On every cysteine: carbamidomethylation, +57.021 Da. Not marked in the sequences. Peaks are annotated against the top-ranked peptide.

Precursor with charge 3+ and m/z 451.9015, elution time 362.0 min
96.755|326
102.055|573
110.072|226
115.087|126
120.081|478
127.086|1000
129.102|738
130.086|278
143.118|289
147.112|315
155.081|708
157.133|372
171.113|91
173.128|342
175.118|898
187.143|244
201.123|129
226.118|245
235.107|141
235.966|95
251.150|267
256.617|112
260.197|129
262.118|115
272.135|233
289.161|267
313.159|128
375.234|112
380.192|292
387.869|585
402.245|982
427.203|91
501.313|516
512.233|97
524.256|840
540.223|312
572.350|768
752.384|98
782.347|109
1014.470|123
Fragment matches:
m/z 402.245: y3+
m/z 175.118: y1+
m/z 572.350: y5+
m/z 102.055: imm(E)
m/z 501.313: y4+
m/z 540.223: b4+
m/z 380.192: b3+
m/z 289.161: y2+
m/z 251.150: b2+
m/z 272.135: y2-NH3+
m/z 110.072: imm(H)
m/z 782.347: b6+
Candidate peptides:
1. LHECIEAVLNR | 99%
PTMs: only the fixed ones | Chemical formula: C57H96N18O18S | Theoretical neutral mass: 1352.6871 Da | Mass error: -3.2 ppm | Intensity explained: 39% | Cleavages seen: 8 of 10 | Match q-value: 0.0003

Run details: The sample analysed here came from Trichoplax sp. H2. Conditions of this sample: material: whole animals. Peptides were produced with trypsin as the protease. Instrument: Q Exactive (fragmentation by HCD).